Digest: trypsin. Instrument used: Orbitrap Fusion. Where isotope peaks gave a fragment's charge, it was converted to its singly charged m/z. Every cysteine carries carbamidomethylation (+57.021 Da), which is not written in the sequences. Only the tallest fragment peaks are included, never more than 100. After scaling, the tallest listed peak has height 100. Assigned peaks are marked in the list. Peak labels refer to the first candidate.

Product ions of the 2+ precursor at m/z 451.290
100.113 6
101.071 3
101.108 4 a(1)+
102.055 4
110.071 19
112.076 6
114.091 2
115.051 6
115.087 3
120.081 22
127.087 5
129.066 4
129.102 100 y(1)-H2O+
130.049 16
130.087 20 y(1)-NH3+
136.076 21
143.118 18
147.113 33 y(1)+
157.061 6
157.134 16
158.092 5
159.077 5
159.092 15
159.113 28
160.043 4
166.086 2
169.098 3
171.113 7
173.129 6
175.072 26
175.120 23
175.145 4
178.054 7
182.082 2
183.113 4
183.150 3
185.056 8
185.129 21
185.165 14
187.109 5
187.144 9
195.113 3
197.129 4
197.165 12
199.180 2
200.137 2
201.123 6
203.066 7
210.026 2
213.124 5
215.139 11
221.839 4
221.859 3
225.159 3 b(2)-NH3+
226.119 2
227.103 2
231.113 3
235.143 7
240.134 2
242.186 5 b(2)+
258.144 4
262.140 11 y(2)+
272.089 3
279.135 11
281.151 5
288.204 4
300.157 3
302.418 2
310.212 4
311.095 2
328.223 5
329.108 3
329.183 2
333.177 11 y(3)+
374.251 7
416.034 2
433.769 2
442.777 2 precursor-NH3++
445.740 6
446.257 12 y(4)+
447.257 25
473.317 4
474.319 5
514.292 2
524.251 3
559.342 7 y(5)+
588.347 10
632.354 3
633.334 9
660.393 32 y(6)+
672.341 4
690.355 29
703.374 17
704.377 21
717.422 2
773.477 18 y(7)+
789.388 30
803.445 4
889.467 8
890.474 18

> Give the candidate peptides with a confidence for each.
KLTLLADK 0.99

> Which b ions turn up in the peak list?
b2.

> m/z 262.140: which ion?
The peak at m/z 262.140 is assigned to y(2)+, which represents the last 2 residues (DK), charge 1+.

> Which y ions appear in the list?
y1, y2, y3, y4, y5, y6 and y7.